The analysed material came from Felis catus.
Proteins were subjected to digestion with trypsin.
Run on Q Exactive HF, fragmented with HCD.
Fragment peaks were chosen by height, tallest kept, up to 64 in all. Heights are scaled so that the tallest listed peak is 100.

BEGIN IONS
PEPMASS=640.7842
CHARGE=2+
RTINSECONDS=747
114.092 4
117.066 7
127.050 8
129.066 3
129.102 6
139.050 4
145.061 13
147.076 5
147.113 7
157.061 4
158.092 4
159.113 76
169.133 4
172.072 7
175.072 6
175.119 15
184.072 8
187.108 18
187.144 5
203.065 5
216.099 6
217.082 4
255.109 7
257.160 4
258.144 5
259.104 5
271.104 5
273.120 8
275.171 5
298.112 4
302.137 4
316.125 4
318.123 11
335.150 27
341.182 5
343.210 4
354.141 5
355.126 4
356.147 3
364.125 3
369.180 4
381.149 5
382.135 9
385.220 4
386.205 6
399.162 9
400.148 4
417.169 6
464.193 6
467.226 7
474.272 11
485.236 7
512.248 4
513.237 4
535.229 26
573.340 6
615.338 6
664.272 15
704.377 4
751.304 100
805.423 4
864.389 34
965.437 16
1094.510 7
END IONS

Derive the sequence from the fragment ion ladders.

The neutral mass is 1279.554 Da for the 2+ precursor at m/z 640.7842.

y series, read from the C-terminus, beginning at water plus a proton (19.018):
y1 175.119: +156.101 = R
y2 335.150: +160.031 = C(+57.02)
y3 464.193: +129.043 = E
y4 535.229: +71.036 = A
y5 664.272: +129.043 = E
y6 751.304: +87.032 = S
y7 864.389: +113.085 = L/I
y8 965.437: +101.048 = T
Final y -> MH+: 315.12 = a gap that may be E + W (this step gives no order)

The b ions, taken from the N-terminus, build up from a proton (1.007):
b2 145.061: +144.054 = a gap that may be G + S (this step gives no order)
b4 316.125: +171.064 = a gap that may be G + N (this step gives no order)
b5 417.169: +101.044 = T

So far the sequence reads <144.054><171.064>TLSEAEC(cam)R, with masses in place of the unread parts. Mass does not tell L from I, so L stands for either.

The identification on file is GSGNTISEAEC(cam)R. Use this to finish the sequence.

The gap of 144.054 is GS, calculated 144.053.
The gap of 171.064 is GN, calculated 171.064.
Its calculated mass is 1279.546 Da, and the precursor gives 1279.554.

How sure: firm
Fragment ions:
y6+	751.304
y7+	864.389
y2+	335.150
y4+	535.229
y8+	965.437
y1+	175.119
y5+	664.272
b2+	145.061
y2-NH3+	318.123
b5-H2O+	399.162
b3-H2O+	184.072
b2-H2O+	127.050
internal-GNT	273.120
internal-GN	172.072
internal-GNT-H2O	255.109
a2+	117.066
internal-GNTI	386.205
y3+	464.193
internal-NT	216.099
b5+	417.169
internal-SGN	259.104
b6-H2O+	512.248
b4+	316.125
b4-H2O+	298.112
b5-NH3+	400.148
y1-NH3+	158.092
internal-SE	217.082